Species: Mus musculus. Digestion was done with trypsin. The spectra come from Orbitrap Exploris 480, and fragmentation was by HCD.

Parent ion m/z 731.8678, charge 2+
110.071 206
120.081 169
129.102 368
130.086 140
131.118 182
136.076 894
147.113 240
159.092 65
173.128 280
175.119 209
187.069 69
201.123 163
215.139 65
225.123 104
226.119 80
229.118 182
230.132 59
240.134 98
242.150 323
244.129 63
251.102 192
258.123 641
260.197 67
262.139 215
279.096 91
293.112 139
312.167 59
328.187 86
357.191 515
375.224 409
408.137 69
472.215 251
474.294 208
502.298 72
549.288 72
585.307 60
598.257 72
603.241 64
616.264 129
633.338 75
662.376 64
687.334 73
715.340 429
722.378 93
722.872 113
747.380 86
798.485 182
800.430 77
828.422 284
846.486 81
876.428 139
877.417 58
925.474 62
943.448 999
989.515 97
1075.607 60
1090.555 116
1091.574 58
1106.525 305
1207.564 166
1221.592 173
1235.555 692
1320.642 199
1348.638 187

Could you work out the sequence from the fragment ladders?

The precursor sits at m/z 731.8678 with charge 2+, so the neutral mass is 1461.721 Da.

y series, C-terminal residue first, counted from water plus a proton (19.018):
y1 147.113: +128.095 = K
y2 260.197: +113.084 = L/I
y4 502.298: +242.101 = a gap (could be N + Q, in either order)
y5 633.338: +131.040 = M
y6 747.380: +114.042 = N
y7 876.428: +129.048 = E
y8 989.515: +113.087 = L/I
y9 1090.555: +101.040 = T
y10 1221.592: +131.037 = M
From the last y ion to the intact peptide (MH+): 241.14 = a gap (could be L/I + Q, in either order)

What the steps support is [gap 241.14]MTLENM[gap 242.101]LK; they leave the rest open. Any L could be I.

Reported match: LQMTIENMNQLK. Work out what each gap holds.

Gap 241.14 -> LQ (241.143)
Gap 242.101 -> NQ (242.102)
Total: 1461.732 Da calculated, 1461.721 Da from the precursor.

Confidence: 90%
Fragment ions: 147.113: y1 | 260.197: y2 | 502.298: y4 | 633.338: y5 | 747.380: y6 | 876.428: y7 | 989.515: y8 | 1090.555: y9 | 1221.592: y10 | 242.150: b2 | 129.102: y1-H2O | 130.086: y1-NH3 | 225.123: b2-NH3 | 722.872: p-H2O^2